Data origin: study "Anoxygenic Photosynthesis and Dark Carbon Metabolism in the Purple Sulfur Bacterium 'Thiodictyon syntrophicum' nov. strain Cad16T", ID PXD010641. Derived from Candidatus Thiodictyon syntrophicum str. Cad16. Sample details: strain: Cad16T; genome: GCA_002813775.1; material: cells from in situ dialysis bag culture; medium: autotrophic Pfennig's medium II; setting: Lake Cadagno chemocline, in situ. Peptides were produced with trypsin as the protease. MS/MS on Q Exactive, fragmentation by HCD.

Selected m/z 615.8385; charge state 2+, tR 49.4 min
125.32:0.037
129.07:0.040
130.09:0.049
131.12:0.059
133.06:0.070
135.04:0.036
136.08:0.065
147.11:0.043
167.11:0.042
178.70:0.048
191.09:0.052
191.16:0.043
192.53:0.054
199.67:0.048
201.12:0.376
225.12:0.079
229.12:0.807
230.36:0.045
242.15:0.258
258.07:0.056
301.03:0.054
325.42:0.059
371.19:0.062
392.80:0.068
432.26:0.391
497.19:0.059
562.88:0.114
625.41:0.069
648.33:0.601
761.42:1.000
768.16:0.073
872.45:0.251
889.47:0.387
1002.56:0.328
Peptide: VEIQLTDGTVR
P(correct): 99%
Molecular formula: C52H91N15O19
Theoretical neutral mass: 1229.6616 Da
Mass error: +0.7 ppm
Share of listed intensity explained: 77%
Backbone bonds with an ion: 5 of 10
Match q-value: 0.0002
Taxon: Candidatus Thiodictyon
Fragment ions: a(2) 201.12 | b(2) 229.12 | IQ internal 242.15 | EIQ internal 371.19 | y(4) 432.26 | y(6) 648.33 | y(7) 761.42 | y(8)-NH3 872.45 | y(8) 889.47 | y(9) 1002.56